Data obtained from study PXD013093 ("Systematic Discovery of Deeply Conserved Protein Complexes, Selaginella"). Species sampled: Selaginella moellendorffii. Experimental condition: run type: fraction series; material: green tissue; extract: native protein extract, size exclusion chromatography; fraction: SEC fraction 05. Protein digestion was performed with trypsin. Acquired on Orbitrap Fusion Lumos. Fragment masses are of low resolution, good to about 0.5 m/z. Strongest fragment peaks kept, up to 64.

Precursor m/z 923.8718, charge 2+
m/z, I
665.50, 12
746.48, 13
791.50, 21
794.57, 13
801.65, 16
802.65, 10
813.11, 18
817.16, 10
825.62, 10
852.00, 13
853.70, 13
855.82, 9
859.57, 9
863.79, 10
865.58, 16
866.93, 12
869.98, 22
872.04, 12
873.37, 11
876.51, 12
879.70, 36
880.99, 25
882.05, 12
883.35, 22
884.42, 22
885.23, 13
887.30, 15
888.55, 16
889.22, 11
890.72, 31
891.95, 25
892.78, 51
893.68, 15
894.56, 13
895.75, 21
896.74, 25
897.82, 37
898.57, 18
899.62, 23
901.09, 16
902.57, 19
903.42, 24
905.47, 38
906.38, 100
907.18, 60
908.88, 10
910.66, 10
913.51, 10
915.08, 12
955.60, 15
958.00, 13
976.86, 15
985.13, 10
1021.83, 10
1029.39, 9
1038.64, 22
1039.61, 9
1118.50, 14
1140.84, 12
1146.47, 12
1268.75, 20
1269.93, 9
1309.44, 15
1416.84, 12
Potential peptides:
1. SGGTEM(ox)ETDEENADAFK - 0.90
PTMs: oxidation on M6
Calculated mass: 1845.7211 Da
Intensity explained: 12%
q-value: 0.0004
Order not fixed by the main ion series: S1-G2, G3-E11, N12-K17
Fragment annotation: 665.50 (y6); 852.00 (y15^2); 906.38 (b9-H2O or y8-NH3); 915.08 (prec-H2O^2)